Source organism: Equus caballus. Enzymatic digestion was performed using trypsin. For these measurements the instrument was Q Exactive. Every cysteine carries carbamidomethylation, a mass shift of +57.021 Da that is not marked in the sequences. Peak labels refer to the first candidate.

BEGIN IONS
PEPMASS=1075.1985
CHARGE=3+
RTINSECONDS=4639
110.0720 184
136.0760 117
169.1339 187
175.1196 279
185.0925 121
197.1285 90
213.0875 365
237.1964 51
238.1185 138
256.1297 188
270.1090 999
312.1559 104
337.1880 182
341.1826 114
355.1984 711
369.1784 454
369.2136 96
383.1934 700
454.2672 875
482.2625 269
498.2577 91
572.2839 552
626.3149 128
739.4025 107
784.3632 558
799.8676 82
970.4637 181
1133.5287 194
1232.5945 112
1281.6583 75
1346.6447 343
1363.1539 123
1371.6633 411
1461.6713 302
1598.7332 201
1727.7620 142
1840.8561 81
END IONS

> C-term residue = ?
It is arginine (R).

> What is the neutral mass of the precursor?
Taking the proton mass 1.00728 off the m/z and then multiplying by 3 gives 3222.574 Da.

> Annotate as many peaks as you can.
imm H	110.07
imm Y	136.08
a2	169.13
y1	175.12
internal PS	185.09
b2	197.13
internal PD	213.09
internal PSA-H2O	238.12
internal PSA	256.13
internal PDG	270.11
b3	312.16
a4	341.18
internal GLPS	355.20
b4	369.18
internal LPSA	369.21
internal PDGL	383.19
a5	454.27
b5	482.26
internal PSALE	498.26
y4	572.28
internal PSALEQ	626.31
y6	784.36
y13 2+	799.87
y8	970.46
y9	1133.53
y10	1232.59
y11	1346.64
y23-NH3 2+	1363.15
y23 2+	1371.66
y12	1461.67
y13	1598.73
y14	1727.76
y15	1840.86

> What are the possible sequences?
VPDGLPSALEQLYLEHN(+0.98)NVYSVPDSYFR
Match probability: 95%

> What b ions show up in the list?
b2, b3, b4 and b5.

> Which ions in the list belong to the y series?
y1, y4, y6, y8, y9, y10, y11, y12, y13, y14, y15 and y23.

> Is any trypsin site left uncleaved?
No site was missed.